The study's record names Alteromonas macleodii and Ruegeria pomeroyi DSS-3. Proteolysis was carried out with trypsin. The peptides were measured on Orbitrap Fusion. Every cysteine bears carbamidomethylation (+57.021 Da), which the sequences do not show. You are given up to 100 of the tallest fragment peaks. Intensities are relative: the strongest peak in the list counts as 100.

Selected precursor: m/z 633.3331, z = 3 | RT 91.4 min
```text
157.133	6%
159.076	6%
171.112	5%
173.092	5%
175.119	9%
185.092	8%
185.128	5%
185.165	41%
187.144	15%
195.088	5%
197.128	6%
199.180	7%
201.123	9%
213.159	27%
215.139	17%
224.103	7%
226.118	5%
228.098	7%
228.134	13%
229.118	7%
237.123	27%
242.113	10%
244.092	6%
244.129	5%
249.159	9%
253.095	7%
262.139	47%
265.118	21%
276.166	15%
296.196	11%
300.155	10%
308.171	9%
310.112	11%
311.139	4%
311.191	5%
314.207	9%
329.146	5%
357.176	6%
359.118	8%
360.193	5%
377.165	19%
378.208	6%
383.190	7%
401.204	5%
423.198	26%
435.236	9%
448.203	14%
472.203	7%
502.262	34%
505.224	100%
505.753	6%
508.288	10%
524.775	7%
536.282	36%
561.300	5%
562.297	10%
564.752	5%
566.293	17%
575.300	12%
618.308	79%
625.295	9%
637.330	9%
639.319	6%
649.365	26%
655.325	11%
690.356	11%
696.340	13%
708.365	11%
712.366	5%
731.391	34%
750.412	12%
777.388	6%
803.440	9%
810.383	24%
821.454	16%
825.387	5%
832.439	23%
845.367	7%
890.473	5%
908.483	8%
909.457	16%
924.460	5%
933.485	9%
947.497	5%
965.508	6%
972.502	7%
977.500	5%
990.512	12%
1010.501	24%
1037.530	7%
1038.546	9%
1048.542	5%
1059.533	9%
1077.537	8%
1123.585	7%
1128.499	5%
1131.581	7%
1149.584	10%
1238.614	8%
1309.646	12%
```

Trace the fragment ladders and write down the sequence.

Given a precursor m/z of 633.3331 and a charge of 3+, the neutral mass equals 1896.977 Da.

y ions in order from the C-terminus, measured from water plus a proton (19.018):
y2 262.139: +243.121 = a gap, perhaps D + K, or R + S
y3 377.165: +115.026 = D
y4 448.203: +71.038 = A
y5 505.224: +57.021 = G
y6 618.308: +113.084 = L/I
y7 731.391: +113.083 = L/I
y8 832.439: +101.048 = T
y9 933.485: +101.046 = T
y10 990.512: +57.027 = G
y11 1077.537: +87.025 = S
The gap from the last y ion to the whole peptide (MH+) is 820.45, which corresponds to a gap, not read here

Reading from the N-terminal end, the b series starts at a proton (1.007):
b2 171.112: +170.105 = a gap, perhaps A + V, or G + L/I
b3 308.171: +137.059 = H
b4 423.198: +115.027 = D
b5 536.282: +113.084 = L/I
b6 649.365: +113.083 = L/I
b7 750.412: +101.047 = T
b8 821.454: +71.042 = A
b9 908.483: +87.029 = S
b10 965.508: +57.025 = G

So far the sequence reads <170.105>HDLLTASGTTLLGAD<243.121>, with masses in place of the unread parts. Each L may be isoleucine.

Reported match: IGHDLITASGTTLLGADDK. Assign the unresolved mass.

- IG: calculated 170.106, observed 170.105
- DK: calculated 243.122, observed 243.121
Total: 1896.979 Da calculated, 1896.977 Da from the precursor.

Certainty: firm, 99%
Explained peaks: y2 at 262.14; y3 at 377.17; y4 at 448.20; y5 at 505.22; y6 at 618.31; y7 at 731.39; y8 at 832.44; y9 at 933.49; y10 at 990.51; y11 at 1077.54; b2 at 171.11; b3 at 308.17; b4 at 423.20; b5 at 536.28; b6 at 649.37; b7 at 750.41; b8 at 821.45; b9 at 908.48; b10 at 965.51; y2-H2O at 244.13; y10-H2O at 972.50; y11-H2O at 1059.53; b8-H2O at 803.44; b9-H2O at 890.47; b10-H2O at 947.50; b11-H2O at 1048.54; b11-H2O++ at 524.78; b12-H2O at 1149.58; b12-H2O++ at 575.30; a5 at 508.29; internal AS at 159.08; internal TA at 173.09; internal IT-CO at 187.14; internal GH at 195.09; internal IT-H2O at 197.13; internal DL-CO at 201.12; internal IT at 215.14; internal DL at 229.12; internal GAD at 244.09; internal GHD at 310.11; internal LGAD at 357.18; internal GADD at 359.12
Probable second peptide in the scan: VLTYIADITVNGHPETR (3+, m/z 633.67): y1 at 175.12; b2 at 213.16; y2 at 276.17; b3 at 314.21; y4 at 502.26; y5 at 639.32; y6 at 696.34; y7 at 810.38; y8 at 909.46; y9 at 1010.50; y10 at 1123.59; y11 at 1238.61; y12 at 1309.65